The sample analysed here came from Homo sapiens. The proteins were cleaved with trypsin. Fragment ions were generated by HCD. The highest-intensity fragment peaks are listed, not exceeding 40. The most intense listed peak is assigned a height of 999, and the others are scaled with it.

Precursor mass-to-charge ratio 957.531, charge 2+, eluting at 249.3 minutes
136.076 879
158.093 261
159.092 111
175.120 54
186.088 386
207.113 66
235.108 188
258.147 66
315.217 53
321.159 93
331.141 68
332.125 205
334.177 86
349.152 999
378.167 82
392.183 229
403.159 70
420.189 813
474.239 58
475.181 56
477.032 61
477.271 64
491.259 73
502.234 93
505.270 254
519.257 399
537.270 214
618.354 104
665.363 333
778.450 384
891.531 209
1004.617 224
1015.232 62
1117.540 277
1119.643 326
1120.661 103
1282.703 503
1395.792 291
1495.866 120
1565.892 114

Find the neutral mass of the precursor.
The neutral mass is 1913.047 Da, from (m/z − 1.00728) × 2.

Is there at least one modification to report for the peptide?
No modifications to list.

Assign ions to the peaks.
537.27 (y4) | 665.36 (y5 +K) | 778.45 (y6 +L) | 891.53 (y7 +I) | 1004.62 (y8 +I) | 1119.64 (y9 +D) | 1282.70 (y10 +Y) | 1395.79 (y11 +L) | 1565.89 (y13 +AV) | 186.09 (b2 +NA) | 349.15 (b3 +Y) | 420.19 (b4 +A) | 519.26 (b5 +V) | 258.15 (y2-H2O) | 331.14 (b3-H2O) | 332.13 (b3-NH3) | 403.16 (b4-NH3) | 502.23 (b5-NH3) | 158.09 (a2) | 321.16 (a3) | 491.26 (a5) | 207.11 (internal AY-CO) | 235.11 (internal AY) | 334.18 (internal YAV) | 392.18 (internal LYD) | 505.27 (internal LYDI) | 136.08 (immonium Y)

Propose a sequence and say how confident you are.
#1 NAYAVLYDIILKNFEK (99%)

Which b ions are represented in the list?
b2, b3, b4 and b5.

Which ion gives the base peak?
The annotation at m/z 349.152 is b3, which stands for the first 3 residues (NAY), charge 1+.

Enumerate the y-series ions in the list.
y4, y5, y6, y7, y8, y9, y10, y11 and y13.

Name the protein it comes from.
Proteasome activator complex subunit 1 (PSME1, Q06323), residues 221 to 236.